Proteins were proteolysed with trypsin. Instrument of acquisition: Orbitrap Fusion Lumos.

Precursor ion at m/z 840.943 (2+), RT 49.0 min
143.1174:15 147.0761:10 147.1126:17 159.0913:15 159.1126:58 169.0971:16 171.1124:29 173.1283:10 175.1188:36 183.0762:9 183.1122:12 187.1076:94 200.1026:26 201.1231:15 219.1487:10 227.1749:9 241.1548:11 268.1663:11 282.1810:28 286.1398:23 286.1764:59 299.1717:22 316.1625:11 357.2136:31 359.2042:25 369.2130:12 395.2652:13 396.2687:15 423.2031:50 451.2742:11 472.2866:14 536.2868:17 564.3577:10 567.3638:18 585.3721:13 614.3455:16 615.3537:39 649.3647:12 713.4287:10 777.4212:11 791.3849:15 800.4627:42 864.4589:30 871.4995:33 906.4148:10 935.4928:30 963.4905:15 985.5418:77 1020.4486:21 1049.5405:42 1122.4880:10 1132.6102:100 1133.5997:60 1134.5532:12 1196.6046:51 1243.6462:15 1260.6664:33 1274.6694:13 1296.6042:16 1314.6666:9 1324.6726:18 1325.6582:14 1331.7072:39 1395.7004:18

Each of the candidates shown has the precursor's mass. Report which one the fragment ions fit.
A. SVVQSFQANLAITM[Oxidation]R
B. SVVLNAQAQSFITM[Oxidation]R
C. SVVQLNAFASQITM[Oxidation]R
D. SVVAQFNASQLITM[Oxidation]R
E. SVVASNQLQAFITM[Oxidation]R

Which one? D, SVVAQFNASQLITM[Oxidation]R. The b and y ions that match come to 6 for A, 6 for B, 6 for C, 14 for D and 8 for E.

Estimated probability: 0.99
Annotated peaks:
a2	159.11
b2-H2O	169.10
y1	175.12
b2	187.11
b3-H2O	268.17
b3	286.18
internal-VAQ	299.17
b4	357.21
y3-CH4SO	359.20
y3	423.20
y4-CH4SO	472.29
y4	536.29
y5-CH4SO	585.37
y5	649.36
y6-CH4SO	713.43
y6	777.42
y7-CH4SO	800.46
y7	864.46
y8-CH4SO	871.50
y8	935.49
y9-CH4SO	985.54
y9	1049.54
y10-CH4SO	1132.61
y10	1196.60
y11-CH4SO	1260.67
y11	1324.67
y12-CH4SO	1331.71
y12	1395.70